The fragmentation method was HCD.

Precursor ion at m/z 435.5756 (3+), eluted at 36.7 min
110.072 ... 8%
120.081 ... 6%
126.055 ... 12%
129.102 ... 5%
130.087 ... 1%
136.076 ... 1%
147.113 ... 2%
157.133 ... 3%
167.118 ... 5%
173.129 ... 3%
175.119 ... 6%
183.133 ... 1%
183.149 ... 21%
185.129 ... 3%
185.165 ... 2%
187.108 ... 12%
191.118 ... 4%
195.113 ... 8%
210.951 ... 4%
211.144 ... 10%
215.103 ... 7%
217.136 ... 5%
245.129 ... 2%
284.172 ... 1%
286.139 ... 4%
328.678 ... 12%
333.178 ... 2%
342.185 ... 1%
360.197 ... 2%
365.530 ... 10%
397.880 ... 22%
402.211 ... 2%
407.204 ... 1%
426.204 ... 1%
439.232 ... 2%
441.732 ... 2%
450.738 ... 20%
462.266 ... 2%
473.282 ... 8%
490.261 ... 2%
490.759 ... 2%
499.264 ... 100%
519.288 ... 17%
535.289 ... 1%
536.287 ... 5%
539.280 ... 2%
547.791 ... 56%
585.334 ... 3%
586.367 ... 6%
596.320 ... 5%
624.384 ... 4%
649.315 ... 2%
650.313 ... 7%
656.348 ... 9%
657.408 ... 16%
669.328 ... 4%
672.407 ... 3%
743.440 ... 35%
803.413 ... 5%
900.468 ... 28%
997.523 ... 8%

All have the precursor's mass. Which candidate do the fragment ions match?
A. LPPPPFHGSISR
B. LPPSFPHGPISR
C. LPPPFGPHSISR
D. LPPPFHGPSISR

Choose A, LPPPPFHGSISR.

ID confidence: 0.99
Peak identities:
499.264  y(9)^2
547.791  y(10)^2
900.468  y(8)
397.880  y(11)^3
183.149  a(2)
450.738  y(8)^2
519.288  y(5)
328.678  y(6)^2
211.144  b(2)
365.530  y(10)^3
656.348  y(6)
997.523  y(9)
110.072  Imm-H
195.113  int PP
175.119  y(1)
120.081  Imm-F
803.413  y(7)
536.287  int PPPPF
167.118  int PP-CO
596.320  y(11)^2
402.211  y(7)^2
245.129  int PF
333.178  y(9)^3
490.759  y(9)-H2O^2 M+1
462.266  y(4)
490.261  y(9)-H2O^2
439.232  int PPPF
539.280  y(10)-NH3^2
441.732  y(8)-H2O^2